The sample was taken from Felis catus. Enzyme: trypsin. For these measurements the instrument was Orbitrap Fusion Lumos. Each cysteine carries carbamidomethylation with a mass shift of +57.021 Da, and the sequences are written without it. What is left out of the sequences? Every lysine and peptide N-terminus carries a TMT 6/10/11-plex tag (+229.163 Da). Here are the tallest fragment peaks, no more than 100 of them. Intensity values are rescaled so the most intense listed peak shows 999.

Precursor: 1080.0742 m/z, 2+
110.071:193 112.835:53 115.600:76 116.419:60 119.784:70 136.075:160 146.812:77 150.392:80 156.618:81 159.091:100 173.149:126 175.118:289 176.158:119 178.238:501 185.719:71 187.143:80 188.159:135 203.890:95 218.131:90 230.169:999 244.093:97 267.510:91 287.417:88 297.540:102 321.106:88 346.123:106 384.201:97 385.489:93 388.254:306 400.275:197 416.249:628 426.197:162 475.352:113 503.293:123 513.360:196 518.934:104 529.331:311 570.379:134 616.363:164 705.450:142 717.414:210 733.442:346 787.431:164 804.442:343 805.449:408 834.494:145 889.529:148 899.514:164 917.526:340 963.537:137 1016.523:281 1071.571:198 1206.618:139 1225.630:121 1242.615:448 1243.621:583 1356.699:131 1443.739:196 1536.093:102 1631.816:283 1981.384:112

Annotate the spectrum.
mz,ion
175.118,y1 +R
503.293,y5
1016.523,y9
1242.615,y11 +PE
416.249,b1 +W
529.331,b2 +L
616.363,b3 +S
717.414,b4 +T
804.442,b5 +S
917.526,b6 +I
899.514,b6-H2O
388.254,a1
889.529,a6
426.197,internal-PEAQ
159.091,imm. W
230.169,whole tag
1243.621,y11 isotope

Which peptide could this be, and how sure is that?
WLSTSIPEAQWQGSLAR
Match confidence: 0.99

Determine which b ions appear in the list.
b1, b2, b3, b4, b5 and b6.

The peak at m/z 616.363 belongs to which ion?
The signal at m/z 616.363 is annotated b3: the first 3 residues (WLS), charge 1+.

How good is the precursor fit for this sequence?
From the calculated m/z, 1080.0760, an error of -1.6 ppm follows.

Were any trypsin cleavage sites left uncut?
Missed sites: 0.